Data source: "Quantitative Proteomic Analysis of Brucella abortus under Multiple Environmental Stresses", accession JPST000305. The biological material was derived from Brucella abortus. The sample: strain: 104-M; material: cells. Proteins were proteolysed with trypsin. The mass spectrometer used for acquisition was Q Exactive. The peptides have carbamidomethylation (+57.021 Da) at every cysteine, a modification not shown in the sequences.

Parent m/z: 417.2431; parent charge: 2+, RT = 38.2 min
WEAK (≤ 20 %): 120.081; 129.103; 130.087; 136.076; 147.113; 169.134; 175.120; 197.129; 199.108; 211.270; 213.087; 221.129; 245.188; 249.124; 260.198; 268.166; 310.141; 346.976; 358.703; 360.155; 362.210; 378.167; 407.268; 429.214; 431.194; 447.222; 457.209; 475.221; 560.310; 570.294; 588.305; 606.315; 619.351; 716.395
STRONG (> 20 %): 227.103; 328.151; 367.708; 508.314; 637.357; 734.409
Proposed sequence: VPETFLK
Certainty: firm, 99%
Other candidates: none
Molecular formula: C40H64N8O11; Theoretical neutral mass: 832.4695 Da; Explained intensity: 86%; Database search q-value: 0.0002; Stretches of unproven order: none
Assignments: 120.08: imm(F) | 129.10: y1-H2O | 130.09: y1-NH3 | 147.11: y1 | 169.13: a2 | 197.13: b2 | 199.11: PE-CO internal | 221.13: TF-CO internal | 227.10: PE internal | 249.12: TF internal | 260.20: y2 | 310.14: PET-H2O internal | 328.15: PET internal | 358.70: y6-H2O^2 | 360.16: ETF-H2O internal | 362.21: TFL internal | 367.71: y6^2 | 378.17: ETF internal | 407.27: y3 | 475.22: PETF internal | 508.31: y4 | 588.31: PETFL internal | 619.35: y5-H2O | 637.36: y5 | 716.40: y6-H2O | 734.41: y6